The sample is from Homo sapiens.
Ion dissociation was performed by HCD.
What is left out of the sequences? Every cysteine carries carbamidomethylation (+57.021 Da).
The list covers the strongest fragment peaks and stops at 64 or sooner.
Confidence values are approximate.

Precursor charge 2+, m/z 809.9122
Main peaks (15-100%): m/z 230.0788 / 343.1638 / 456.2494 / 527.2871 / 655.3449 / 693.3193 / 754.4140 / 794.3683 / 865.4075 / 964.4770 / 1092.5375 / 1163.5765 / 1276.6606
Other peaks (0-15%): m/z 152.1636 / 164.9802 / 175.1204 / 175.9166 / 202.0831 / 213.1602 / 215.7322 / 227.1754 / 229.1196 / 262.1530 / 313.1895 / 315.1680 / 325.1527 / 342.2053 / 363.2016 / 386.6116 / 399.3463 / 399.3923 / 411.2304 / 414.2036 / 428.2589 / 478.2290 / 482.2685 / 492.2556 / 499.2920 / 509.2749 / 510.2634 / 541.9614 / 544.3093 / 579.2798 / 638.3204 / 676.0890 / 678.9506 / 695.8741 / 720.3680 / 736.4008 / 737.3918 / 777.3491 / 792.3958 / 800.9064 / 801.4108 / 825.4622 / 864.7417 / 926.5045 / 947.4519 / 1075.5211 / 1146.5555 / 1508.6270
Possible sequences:
1) NDLLAQVATNTDTSR	0.99
Modified residues: none
Chemical formula: C65H111N21O27
Monoisotopic mass: 1617.7958 Da
Error: +8.7 ppm
Intensity explained: 92%
Observed mass: 1617.810 Da
Residues whose order the peaks leave open: N1-D2
Fragment matches:
y1	175.12
a2	202.08
int. LL	227.18
int. DL	229.12
b2	230.08
y2	262.15
int. LAQ	313.19
a3	315.17
b3-H2O	325.15
int. DLL	342.21
b3	343.16
y3	363.20
b4	456.25
y4	478.23
a5	499.29
b5-H2O	509.27
b5-NH3	510.26
b5	527.29
y5	579.28
b6-NH3	638.32
b6	655.34
y6	693.32
b7-H2O	736.40
b7-NH3	737.39
b7	754.41
y7-NH3	777.35
y7	794.37
prec-H2O^2	800.91
prec-H2O^2 13C	801.41
y8	865.41
b9	926.50
y9-NH3	947.45
y9	964.48
y10	1092.54
y11-NH3	1146.56
y11	1163.58
y12	1276.66